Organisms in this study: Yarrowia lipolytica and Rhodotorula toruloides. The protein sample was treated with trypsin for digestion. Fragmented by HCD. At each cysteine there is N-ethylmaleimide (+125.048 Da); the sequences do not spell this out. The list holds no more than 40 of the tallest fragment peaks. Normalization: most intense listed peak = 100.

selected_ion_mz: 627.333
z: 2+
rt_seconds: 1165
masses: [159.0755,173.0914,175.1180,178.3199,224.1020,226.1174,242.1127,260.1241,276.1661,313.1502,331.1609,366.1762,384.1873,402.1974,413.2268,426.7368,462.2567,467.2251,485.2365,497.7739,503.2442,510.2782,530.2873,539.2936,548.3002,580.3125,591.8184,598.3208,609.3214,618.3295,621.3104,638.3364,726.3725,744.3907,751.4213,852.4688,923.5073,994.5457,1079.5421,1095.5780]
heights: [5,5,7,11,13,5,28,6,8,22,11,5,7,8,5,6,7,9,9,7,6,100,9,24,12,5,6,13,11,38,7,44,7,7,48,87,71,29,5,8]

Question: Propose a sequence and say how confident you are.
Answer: ASTAATLQPHTR (0.99)

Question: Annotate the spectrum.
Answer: 159.08: b2+, 173.09: internal TA, 175.12: y1+, 226.12: internal QP, 242.11: b3-H2O+, 260.12: b3+, 276.17: y2+, 313.15: b4-H2O+, 331.16: b4+, 384.19: b5-H2O+, 402.20: b5+, 413.23: y3+, 426.74: y7++, 462.26: y8++, 485.24: b6-H2O+, 497.77: y9++, 503.24: b6+, 510.28: y4+, 539.29: y10-H2O++, 548.30: y10++, 591.82: y11++, 598.32: b7-H2O+, 618.33: precursor-H2O++, 621.31: y5-NH3+, 638.34: y5+, 726.37: b8-H2O+, 744.39: b8+, 751.42: y6+, 852.47: y7+, 923.51: y8+, 994.55: y9+, 1079.54: b11+, 1095.58: y10+

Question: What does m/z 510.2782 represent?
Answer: m/z 510.2782 corresponds to y4+, i.e. the last 4 residues (PHTR), charge 1+.